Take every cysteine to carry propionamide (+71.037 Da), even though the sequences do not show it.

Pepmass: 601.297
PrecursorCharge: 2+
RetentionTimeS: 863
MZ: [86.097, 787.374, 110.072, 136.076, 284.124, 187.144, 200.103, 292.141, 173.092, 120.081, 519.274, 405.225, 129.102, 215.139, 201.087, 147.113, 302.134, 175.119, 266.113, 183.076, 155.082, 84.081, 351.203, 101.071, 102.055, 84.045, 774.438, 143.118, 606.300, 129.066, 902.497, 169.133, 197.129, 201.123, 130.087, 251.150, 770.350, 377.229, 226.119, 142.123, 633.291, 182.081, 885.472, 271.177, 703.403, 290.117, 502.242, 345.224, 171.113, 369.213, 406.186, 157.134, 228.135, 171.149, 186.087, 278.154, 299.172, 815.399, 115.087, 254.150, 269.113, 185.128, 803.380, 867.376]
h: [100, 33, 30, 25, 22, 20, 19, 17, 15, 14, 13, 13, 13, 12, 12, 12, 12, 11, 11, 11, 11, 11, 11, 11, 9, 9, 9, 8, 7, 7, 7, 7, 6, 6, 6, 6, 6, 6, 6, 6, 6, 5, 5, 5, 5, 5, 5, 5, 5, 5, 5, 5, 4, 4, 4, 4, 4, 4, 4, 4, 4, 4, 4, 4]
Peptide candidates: {"EATIPGHLNSY": "99%"}
Molecular formula: C53H80N14O18 | Backbone bonds with an ion: 5 of 10 | Protein: Fibronectin (FN1, P02751) | Protein's organism: Homo sapiens | Observed mass: 1200.579 Da
What each peak is: 86.097 -> Imm-L/I; 787.374 -> y7; 110.072 -> Imm-H; 136.076 -> Imm-Y; 284.124 -> b3-H2O; 187.144 -> internal TI-CO; 292.141 -> internal PGH; 173.092 -> a2; 405.225 -> internal IPGH; 215.139 -> internal TI; 201.087 -> b2; 302.134 -> b3; 183.076 -> b2-H2O; 155.082 -> internal PG; 102.055 -> a1; 84.045 -> Imm-E-H2O; 606.300 -> internal PGHLNS; 197.129 -> internal TI-H2O; 251.150 -> internal HL; 770.350 -> y7-NH3; 182.081 -> y1; 502.242 -> b10-NH3++; 369.213 -> internal TIPG; 228.135 -> internal LN; 269.113 -> y2

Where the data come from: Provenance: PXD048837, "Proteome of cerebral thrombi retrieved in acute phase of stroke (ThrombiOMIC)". Organism of origin: Homo sapiens. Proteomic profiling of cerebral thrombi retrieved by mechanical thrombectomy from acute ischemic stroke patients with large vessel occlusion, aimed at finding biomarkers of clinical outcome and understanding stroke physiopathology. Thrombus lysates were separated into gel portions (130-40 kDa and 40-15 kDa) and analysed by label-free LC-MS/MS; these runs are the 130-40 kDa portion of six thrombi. Sample conditions: material: cerebral thrombus; clinical group: acute ischemic stroke with large vessel occlusion; treatment: mechanical thrombectomy; extract: gel portion 130-40 kDa, in-gel tryptic digest. Proteins were subjected to digestion with trypsin. Peptides were fragmented with HCD and the spectra were recorded on Q Exactive.